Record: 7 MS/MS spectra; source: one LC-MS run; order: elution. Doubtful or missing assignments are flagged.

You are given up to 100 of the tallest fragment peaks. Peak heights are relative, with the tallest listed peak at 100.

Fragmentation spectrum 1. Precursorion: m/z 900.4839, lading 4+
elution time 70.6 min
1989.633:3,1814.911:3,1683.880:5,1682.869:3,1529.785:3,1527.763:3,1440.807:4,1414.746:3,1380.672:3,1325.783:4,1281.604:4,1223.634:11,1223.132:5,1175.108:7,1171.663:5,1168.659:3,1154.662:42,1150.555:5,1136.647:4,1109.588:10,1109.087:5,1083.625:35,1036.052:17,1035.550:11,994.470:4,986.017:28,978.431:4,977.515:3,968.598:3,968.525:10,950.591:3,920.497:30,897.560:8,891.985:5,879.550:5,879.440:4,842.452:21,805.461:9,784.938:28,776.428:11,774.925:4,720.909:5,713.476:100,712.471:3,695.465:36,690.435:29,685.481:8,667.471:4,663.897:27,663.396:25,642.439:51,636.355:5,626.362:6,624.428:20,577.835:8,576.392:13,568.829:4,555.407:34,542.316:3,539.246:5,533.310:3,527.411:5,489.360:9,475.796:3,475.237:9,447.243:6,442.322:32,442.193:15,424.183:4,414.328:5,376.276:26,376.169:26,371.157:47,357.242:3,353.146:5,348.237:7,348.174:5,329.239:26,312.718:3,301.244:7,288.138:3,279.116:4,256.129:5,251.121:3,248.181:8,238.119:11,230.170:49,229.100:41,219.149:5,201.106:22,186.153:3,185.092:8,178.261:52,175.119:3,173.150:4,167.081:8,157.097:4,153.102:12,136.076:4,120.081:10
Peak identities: 376.276 [y1] | 489.360 [y2] | 576.392 [y3] | 690.435 [y4] | 805.461 [y5] | 968.525 [y6] | 1325.783 [y7] | 663.396 [y7^2+] | 1440.807 [y8] | 720.909 [y8^2+] | 784.938 [y9^2+] | 842.452 [y10^2+] | 891.985 [y11^2+] | 920.497 [y12^2+] | 986.017 [y13^2+] | 1035.550 [y14^2+] | 1109.087 [y15^2+] | 1223.132 [y17^2+] | 329.239 [b1] | 442.322 [b2] | 555.407 [b3] | 642.439 [b4] | 713.476 [b5] | 897.560 [b7] | 968.598 [b8] | 1083.625 [b9] | 1154.662 [b10] | 776.428 [y9-NH3^2+] | 624.428 [b4-H2O] | 695.465 [b5-H2O] | 879.550 [b7-H2O] | 950.591 [b8-H2O] | 1136.647 [b10-H2O] | 301.244 [a1] | 414.328 [a2] | 527.411 [a3] | 685.481 [a5] | 157.097 [int(GV)] | 167.081 [int(PS-H2O)] | 185.092 [int(PS)] | 201.106 [int(PM-CO)] | 229.100 [int(PM)] | 238.119 [int(SAP-H2O)] | 251.121 [int(MF-CO)] | 256.129 [int(SAP)] | 279.116 [int(MF)] | 288.138 [int(VMG)] | 371.157 [int(PSAD)] | 376.169 [int(PMF)] | 442.193 [int(PSADA)] | 475.237 [int(PMFV)] | 539.246 [int(PSADAP)] | 636.355 [int(DK[+229.1629]Y)] | 120.081 [immonium F] | 136.076 [immonium Y] | 230.170 [cleaved tag] | 663.897 [y7^2+ isotope] | 1036.052 [y14^2+ isotope] | 1109.588 [y15^2+ isotope] | 1223.634 [y17^2+ isotope]
Best match: [+229.1629]-VIISAPSADAPMFVMGVN[+0.9840]QDK[+229.1629]YDNSLK[+229.1629] [99%]
Chemical formula: C152[13C]12H263N34[15N]3O48S2 | Bond coverage: 24 of 26

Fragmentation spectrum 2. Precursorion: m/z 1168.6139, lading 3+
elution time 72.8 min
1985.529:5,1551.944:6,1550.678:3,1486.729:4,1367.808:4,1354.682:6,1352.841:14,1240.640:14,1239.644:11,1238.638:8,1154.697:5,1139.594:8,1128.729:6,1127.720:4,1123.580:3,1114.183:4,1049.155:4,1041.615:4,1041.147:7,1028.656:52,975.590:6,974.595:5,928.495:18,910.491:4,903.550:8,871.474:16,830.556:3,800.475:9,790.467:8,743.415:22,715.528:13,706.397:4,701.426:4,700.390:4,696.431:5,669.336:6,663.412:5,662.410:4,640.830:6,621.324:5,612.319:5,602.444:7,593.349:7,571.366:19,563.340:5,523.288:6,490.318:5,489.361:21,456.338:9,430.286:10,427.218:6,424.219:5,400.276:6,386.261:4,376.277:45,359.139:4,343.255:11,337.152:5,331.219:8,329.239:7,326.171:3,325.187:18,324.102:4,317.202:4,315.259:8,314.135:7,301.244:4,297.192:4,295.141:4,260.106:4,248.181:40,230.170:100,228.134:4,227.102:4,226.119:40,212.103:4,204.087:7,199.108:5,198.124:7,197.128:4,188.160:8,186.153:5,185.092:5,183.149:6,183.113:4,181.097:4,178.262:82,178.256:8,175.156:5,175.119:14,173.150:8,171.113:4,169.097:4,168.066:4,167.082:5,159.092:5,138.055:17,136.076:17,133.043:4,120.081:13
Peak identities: 376.277 [y1] | 489.361 [y2] | 602.444 [y3] | 715.528 [y4] | 830.556 [y5] | 1028.656 [y7] | 1127.720 [y8] | 1352.841 [y10] | 1239.644 [y21^2+] | 343.255 [b1] | 456.338 [b2] | 571.366 [b3] | 743.415 [b5] | 871.474 [b6] | 928.495 [b7] | 1139.594 [b9] | 1240.640 [b10] | 1354.682 [b12] | 1123.580 [y19-NH3^2+] | 910.491 [b7-H2O] | 315.259 [a1] | 314.135 [int(PTD)] | 325.187 [int(PQV)] | 359.139 [int(C[+57.0215]PT)] | 424.219 [int(PTPQ)] | 427.218 [int(PTDL)] | 523.288 [int(PTPQV)] | 133.043 [immonium C(cam)] | 136.076 [immonium Y] | 230.170 [cleaved tag] | 1128.729 [y8 isotope]
Best match: [+229.1629]-LLDGDQGPNTGGM[+15.9949]GAYC[+57.0215]PTPQVPTDLLLK[+229.1629] isolated at M+1 [80%]; alternatively [+229.1629]-LLDGDQGPNTGGMGAYC[+57.0215]P[+15.9949]TPQVPTDLLLK[+229.1629] isolated at M+1 [10%]
Too few site-determining ions to place the modification firmly.

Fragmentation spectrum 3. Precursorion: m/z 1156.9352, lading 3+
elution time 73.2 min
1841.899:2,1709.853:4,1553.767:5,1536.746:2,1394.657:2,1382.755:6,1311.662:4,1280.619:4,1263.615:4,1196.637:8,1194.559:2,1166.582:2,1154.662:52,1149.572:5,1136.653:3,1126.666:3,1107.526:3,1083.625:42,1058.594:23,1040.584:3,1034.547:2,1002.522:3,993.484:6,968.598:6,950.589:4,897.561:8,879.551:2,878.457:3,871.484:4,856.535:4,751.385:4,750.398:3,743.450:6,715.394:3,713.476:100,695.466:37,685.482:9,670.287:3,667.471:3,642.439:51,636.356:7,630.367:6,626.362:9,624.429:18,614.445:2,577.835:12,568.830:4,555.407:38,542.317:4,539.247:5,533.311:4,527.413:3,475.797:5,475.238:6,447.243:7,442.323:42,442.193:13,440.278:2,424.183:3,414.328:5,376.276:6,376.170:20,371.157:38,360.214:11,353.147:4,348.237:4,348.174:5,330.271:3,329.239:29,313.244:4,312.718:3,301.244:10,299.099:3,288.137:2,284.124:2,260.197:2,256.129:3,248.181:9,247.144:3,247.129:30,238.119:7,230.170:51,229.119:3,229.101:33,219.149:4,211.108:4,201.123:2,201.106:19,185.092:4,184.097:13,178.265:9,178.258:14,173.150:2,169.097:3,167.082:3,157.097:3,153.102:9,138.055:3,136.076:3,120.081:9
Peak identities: 376.276 [y1] | 1196.637 [y7] | 1311.662 [y8] | 1553.767 [y10] | 1709.853 [y12] | 329.239 [b1] | 442.323 [b2] | 555.407 [b3] | 642.439 [b4] | 713.476 [b5] | 897.561 [b7] | 968.598 [b8] | 1083.625 [b9] | 1154.662 [b10] | 1382.755 [b12] | 1536.746 [y10-NH3] | 624.429 [b4-H2O] | 695.466 [b5-H2O] | 879.551 [b7-H2O] | 950.589 [b8-H2O] | 1136.653 [b10-H2O] | 301.244 [a1] | 414.328 [a2] | 527.413 [a3] | 614.445 [a4] | 685.482 [a5] | 1126.666 [a10] | 157.097 [int(GV)] | 167.082 [int(PS-H2O)] | 169.097 [int(AP)] | 185.092 [int(PS)] | 201.106 [int(PM-CO)] | 201.123 [int(IS)] | 219.149 [int(FV-CO)] | 229.101 [int(PM)] | 238.119 [int(SAP-H2O)] | 247.144 [int(FV)] | 256.129 [int(SAP)] | 284.124 [int(DAP)] | 288.137 [int(VMG)] | 371.157 [int(PSAD)] | 376.170 [int(PMF)] | 442.193 [int(PSADA)] | 475.238 [int(PMFV)] | 539.247 [int(PSADAP)] | 120.081 [immonium F] | 136.076 [immonium Y] | 230.170 [cleaved tag]
Best match: [+229.1629]-VIISAPSADAPMFVMGVNQDK[+100.0160]YDNSLK[+229.1629] [60%]

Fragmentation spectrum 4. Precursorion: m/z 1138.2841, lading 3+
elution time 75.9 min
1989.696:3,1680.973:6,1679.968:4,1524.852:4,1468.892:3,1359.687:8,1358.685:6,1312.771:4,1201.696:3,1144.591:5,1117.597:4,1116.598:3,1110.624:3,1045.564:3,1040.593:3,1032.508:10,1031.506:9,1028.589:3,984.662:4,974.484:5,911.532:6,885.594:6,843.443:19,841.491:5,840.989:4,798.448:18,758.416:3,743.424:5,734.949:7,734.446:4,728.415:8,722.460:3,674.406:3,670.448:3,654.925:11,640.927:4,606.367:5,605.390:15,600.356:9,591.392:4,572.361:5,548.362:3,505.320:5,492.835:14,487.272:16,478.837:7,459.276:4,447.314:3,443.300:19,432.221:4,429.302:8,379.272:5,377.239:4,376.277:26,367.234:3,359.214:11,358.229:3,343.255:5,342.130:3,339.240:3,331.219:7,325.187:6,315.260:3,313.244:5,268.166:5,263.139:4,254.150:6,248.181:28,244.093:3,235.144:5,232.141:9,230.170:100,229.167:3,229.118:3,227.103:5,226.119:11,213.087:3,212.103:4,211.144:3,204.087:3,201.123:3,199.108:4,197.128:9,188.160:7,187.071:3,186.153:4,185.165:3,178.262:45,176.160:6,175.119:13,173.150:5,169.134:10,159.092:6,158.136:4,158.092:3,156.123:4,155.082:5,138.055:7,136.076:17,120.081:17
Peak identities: 175.119 [y1] | 232.141 [y2] | 432.221 [y4] | 798.448 [y8] | 911.532 [y9] | 1110.624 [y11] | 734.446 [y12^2+] | 1679.968 [y14] | 359.214 [b1] | 487.272 [b2] | 600.356 [b3] | 728.415 [b4] | 843.443 [b5] | 974.484 [b6] | 1031.506 [b7] | 1144.591 [b8] | 1358.685 [b10] | 158.092 [y1-NH3] | 331.219 [a1] | 459.276 [a2] | 572.361 [a3] | 1116.598 [a8] | 268.166 [int(LPG)] | 367.234 [int(PGIV)] | 670.448 [int(K[+229.1629]AQL)] | 120.081 [immonium F] | 230.170 [cleaved tag] | 734.949 [y12^2+ isotope] | 1032.508 [b7 isotope] | 1117.597 [a8 isotope] | 1359.687 [b10 isotope] | 1680.973 [y14 isotope]
Best match: [+229.1629]-EQLQDMGLVDLFNPDK[+229.1629]AQLPGIVAEGR isolated at M+1 [98%]
Chemical formula: C145[13C]8H249N37[15N]2O46S | Bond coverage: 17 of 26

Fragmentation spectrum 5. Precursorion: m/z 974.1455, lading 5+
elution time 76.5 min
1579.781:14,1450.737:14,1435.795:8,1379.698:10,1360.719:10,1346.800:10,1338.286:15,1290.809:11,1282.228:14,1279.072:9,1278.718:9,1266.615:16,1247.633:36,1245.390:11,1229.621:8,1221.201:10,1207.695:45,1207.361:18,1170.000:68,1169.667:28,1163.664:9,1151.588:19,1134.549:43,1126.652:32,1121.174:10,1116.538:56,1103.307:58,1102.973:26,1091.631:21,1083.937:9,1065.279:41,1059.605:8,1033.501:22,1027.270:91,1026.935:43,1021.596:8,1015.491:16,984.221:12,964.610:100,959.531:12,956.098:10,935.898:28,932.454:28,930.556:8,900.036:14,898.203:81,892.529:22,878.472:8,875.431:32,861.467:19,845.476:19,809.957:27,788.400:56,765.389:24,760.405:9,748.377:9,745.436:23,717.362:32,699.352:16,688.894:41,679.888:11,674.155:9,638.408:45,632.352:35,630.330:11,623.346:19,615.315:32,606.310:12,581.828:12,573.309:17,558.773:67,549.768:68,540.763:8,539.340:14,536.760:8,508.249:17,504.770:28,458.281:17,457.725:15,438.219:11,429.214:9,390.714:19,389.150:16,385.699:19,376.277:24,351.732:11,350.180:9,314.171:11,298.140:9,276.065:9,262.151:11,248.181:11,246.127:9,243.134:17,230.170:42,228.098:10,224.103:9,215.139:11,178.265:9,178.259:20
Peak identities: 376.277 [y1] | 539.340 [y2] | 638.408 [y3] | 1091.631 [y7] | 964.610 [y12^2+] | 1121.174 [y15^2+] | 1346.800 [y19^2+] | 898.203 [y19^3+] | 935.898 [y20^3+] | 1026.935 [y22^3+] | 1065.279 [y23^3+] | 1102.973 [y24^3+] | 1126.652 [y25^3+] | 1169.667 [y26^3+] | 1207.361 [y27^3+] | 458.281 [b1] | 573.309 [b2] | 630.330 [b3] | 717.362 [b4] | 788.400 [b5] | 875.431 [b6] | 438.219 [b6^2+] | 932.454 [b7] | 1033.501 [b8] | 1134.549 [b9] | 1247.633 [b10] | 1360.719 [b11] | 956.098 [y12-NH3^2+] | 1338.286 [y19-NH3^2+] | 699.352 [b4-H2O] | 350.180 [b4-H2O^2+] | 385.699 [b5-H2O^2+] | 429.214 [b6-H2O^2+] | 457.725 [b7-H2O^2+] | 1015.491 [b8-H2O] | 508.249 [b8-H2O^2+] | 1116.538 [b9-H2O] | 558.773 [b9-H2O^2+] | 1229.621 [b10-H2O] | 615.315 [b10-H2O^2+] | 760.405 [a5] | 215.139 [int(TL)] | 243.134 [int(LE)] | 276.065 [int(DC[+57.0215])] | 314.171 [int(LEA)] | 389.150 [int(LDC[+57.0215])] | 230.170 [cleaved tag] | 1027.270 [y22^3+ isotope] | 1103.307 [y24^3+ isotope] | 1170.000 [y26^3+ isotope] | 1207.695 [y27^3+ isotope]
Best match: [+229.1629]-K[+100.0160]DGSASGTTLLEALDC[+57.0215]ILPPTRPTDK[+229.1629]PLRLPLQDVYK[+229.1629] [90%]
Chemical formula: C208[13C]12H364N51[15N]3O66S | Bond coverage: 23 of 36

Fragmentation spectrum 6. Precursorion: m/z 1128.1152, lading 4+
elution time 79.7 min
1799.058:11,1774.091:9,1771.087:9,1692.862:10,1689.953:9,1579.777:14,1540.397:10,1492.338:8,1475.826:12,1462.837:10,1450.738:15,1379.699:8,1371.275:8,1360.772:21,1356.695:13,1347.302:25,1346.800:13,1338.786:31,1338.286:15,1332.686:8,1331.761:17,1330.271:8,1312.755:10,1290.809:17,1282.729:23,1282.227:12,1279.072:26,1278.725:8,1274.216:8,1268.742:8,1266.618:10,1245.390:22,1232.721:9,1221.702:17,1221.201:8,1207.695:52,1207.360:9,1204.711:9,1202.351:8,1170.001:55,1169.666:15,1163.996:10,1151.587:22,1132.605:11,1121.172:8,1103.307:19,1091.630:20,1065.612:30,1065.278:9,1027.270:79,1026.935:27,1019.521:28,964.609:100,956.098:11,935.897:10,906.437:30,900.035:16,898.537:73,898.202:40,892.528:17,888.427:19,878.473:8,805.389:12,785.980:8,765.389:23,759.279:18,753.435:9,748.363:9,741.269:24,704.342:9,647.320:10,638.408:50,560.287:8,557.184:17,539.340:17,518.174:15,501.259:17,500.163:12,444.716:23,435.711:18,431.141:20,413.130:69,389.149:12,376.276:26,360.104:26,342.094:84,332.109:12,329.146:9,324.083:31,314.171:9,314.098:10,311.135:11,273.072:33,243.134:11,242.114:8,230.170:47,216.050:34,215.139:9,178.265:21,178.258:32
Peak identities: 376.276 [y1] | 539.340 [y2] | 638.408 [y3] | 753.435 [y4] | 1091.630 [y7] | 1204.711 [y8] | 785.980 [y11^2+] | 1799.058 [y12] | 900.035 [y12^2+] | 1282.227 [y19^2+] | 560.287 [b4] | 647.320 [b5] | 704.342 [b6] | 805.389 [b7] | 906.437 [b8] | 1019.521 [b9] | 1132.605 [b10] | 1332.686 [b12] | 888.427 [b8-H2O] | 230.170 [cleaved tag] | 1282.729 [y19^2+ isotope]
Best match: [+229.1629]-DGSASGTTLLEALDC[+57.0215]ILPPTRPTDK[+100.0160]PLRLPLQDVYK[+229.1629] [90%]
Chemical formula: C194[13C]8H332N48[15N]2O63S | Bond coverage: 17 of 35

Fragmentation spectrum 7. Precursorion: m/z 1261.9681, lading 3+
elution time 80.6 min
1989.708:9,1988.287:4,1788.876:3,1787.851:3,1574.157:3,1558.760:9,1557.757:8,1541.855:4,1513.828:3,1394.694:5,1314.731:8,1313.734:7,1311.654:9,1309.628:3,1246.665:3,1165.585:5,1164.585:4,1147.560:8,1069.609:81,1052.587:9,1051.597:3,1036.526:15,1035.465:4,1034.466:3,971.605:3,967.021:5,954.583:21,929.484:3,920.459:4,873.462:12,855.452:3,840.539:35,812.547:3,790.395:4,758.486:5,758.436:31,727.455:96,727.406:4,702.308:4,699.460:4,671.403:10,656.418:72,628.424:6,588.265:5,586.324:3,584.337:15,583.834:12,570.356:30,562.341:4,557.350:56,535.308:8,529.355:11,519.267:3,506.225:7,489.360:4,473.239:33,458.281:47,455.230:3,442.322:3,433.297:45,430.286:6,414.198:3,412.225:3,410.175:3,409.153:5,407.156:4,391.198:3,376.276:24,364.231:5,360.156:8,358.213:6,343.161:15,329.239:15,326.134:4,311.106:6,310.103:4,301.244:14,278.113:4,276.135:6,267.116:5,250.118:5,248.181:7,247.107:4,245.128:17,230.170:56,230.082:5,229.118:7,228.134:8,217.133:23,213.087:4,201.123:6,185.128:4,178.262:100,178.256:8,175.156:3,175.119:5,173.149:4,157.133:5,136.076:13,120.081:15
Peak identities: 376.276 [y1] | 433.297 [y2] | 570.356 [y3] | 671.403 [y4] | 758.436 [y5] | 873.462 [y6] | 1036.526 [y7] | 1164.585 [y8] | 1311.654 [y9] | 329.239 [b1] | 458.281 [b2] | 557.350 [b3] | 656.418 [b4] | 727.455 [b5] | 840.539 [b6] | 954.583 [b7] | 1069.609 [b8] | 1313.734 [b10] | 855.452 [y6-H2O] | 1147.560 [y8-NH3] | 1394.694 [y10-CH4SO] | 1557.757 [y11-CH4SO] | 1787.851 [y13-CH4SO] | 1051.597 [b8-H2O] | 1052.587 [b8-NH3] | 301.244 [a1] | 430.286 [a2] | 529.355 [a3] | 628.424 [a4] | 699.460 [a5] | 812.547 [a6] | 157.133 [int(AI-CO)] | 185.128 [int(AI)] | 201.123 [int(EV-CO)] | 213.087 [int(DP)] | 217.133 [int(PF-CO)] | 228.134 [int(IN)] | 229.118 [int(EV)] | 245.128 [int(PF)] | 250.118 [int(NY-CO)] | 276.135 [int(FQ)] | 278.113 [int(NY)] | 311.106 [int(YM[+15.9949])] | 343.161 [int(IND)] | 358.213 [int(PFI)] | 360.156 [int(DPF)] | 391.198 [int(LNY)] | 407.156 [int(QYD)] | 409.153 [int(NYM)] | 410.175 [int(VYM[+15.9949])] | 414.198 [int(AIND)] | 473.239 [int(DPFI)] | 506.225 [int(DLNY)] | 586.324 [int(PFIDL)] | 120.081 [immonium F] | 136.076 [immonium Y] | 230.170 [cleaved tag] | 1165.585 [y8 isotope] | 1314.731 [b10 isotope] | 1558.760 [y11-CH4SO isotope]
Best match: [+229.1629]-VEVVAINDPFIDLNYMVYM[+15.9949]FQYDSTHGK[+229.1629] isolated at M+1 [60%]; alternatively [+229.1629]-VEVVAINDPFIDLNYM[+15.9949]VYMFQYDSTHGK[+229.1629] isolated at M+1 [40%]
Too few site-determining ions to place the modification firmly.

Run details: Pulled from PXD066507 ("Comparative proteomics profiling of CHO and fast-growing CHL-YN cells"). Sample source (organism): Cricetulus griseus. The study compares the proteomes of antibody-producing Chinese hamster lung (CHL-YN) cells, antibody-producing CHO-K1 cells and Chinese hamster lung tissue. The aim is to find which features of the fast-growing CHL-YN host come from the tissue and which are unique to the cell line. Biological triplicates of each group were TMT10plex-labelled, pooled and fractionated into 24 fractions, so each run holds all groups. Experimental condition: tmt channels: CHO-K1-IgG cells, CHL-YN-IgG cells, lung tissue (triplicates); fraction: 12. Cleavage enzyme: trypsin. For these measurements the instrument was Orbitrap Fusion Lumos and fragmentation was done by HCD.